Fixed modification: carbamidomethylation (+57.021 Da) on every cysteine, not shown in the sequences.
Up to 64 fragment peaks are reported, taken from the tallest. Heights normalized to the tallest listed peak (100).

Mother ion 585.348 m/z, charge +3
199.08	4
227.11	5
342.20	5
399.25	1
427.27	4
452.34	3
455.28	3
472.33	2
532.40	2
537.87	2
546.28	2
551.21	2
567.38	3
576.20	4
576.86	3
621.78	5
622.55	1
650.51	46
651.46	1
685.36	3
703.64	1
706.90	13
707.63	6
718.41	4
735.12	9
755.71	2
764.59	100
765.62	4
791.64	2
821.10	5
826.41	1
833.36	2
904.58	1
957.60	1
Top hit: LLDLGAPGIIVQNEK[+8.0142]R[+10.0083] [near certain]
Mods: a heavy SILAC label on K15 and a heavy SILAC label on R16
Chemical formula: C65[13C]12H134N16[15N]6O23
Calculated monoisotopic mass: 1753.0217 Da
Share of listed intensity explained: 76%
Bond coverage: 5 of 15
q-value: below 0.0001
Precursor neutral mass: 1753.022 Da
Residues the ladder does not order: A6-R16
Fragment annotation: a2 at 199.08, b2 at 227.11, b3 at 342.20, a4 at 427.27, b4 at 455.28, y4-H2O at 546.28, y11^2+ at 621.78, y12^2+ at 650.51, y13^2+ at 706.90, y14^2+ at 764.59, y15^2+ at 821.10

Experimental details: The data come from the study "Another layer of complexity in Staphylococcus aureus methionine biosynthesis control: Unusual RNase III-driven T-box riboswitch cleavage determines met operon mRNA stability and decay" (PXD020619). The specimen is from Staphylococcus aureus subsp. aureus str. Newman. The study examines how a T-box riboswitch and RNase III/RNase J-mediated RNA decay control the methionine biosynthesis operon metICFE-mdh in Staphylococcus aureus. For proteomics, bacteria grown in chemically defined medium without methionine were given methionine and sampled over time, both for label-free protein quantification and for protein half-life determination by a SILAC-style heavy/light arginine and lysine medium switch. Proteolytic enzyme: trypsin. Expect fragment mass errors of up to 0.5 m/z.